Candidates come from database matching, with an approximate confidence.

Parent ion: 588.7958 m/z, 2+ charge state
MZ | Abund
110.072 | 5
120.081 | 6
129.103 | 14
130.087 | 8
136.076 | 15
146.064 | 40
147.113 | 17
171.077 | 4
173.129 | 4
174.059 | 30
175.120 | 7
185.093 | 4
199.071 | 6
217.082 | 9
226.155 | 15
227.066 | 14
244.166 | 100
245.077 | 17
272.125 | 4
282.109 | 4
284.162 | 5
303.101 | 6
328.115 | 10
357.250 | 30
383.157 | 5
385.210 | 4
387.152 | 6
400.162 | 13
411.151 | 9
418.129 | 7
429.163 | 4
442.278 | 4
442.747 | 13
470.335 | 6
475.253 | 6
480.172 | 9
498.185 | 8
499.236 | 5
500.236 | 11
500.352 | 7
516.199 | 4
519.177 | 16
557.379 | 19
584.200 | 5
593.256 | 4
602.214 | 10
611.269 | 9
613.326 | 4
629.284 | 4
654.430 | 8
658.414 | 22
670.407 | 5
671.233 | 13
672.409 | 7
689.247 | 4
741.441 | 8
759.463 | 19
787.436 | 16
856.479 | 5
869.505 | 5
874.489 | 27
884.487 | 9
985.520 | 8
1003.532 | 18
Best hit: (ac)-MEDTTSILPK
Chance of being right: 99%
Elemental formula: C50H85N11O19S; Calculated mass: 1175.5744 Da; Precursor mass error: +2.3 ppm; Source protein: Protein FAM131B (FAM131B, Q86XD5); Species: Homo sapiens
Ions assigned: y1-H2O at 129.103, y1-NH3 at 130.087, a1 at 146.064, y1 at 147.113, b1 at 174.059, internal DT-H2O at 199.071, internal DT at 217.082, y2-H2O at 226.155, internal ED-H2O at 227.066, y2 at 244.166, internal ED at 245.077, b2 at 303.101, y3 at 357.250, b3 at 418.129, y4 at 470.335, b4 at 519.177, b5-H2O at 602.214, y6 at 658.414, b6-H2O at 689.247, y7 at 759.463, y8-H2O at 856.479, y8 at 874.489, y9-H2O at 985.520, y9 at 1003.532

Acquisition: Sample: Homo sapiens. Dissociation method: HCD.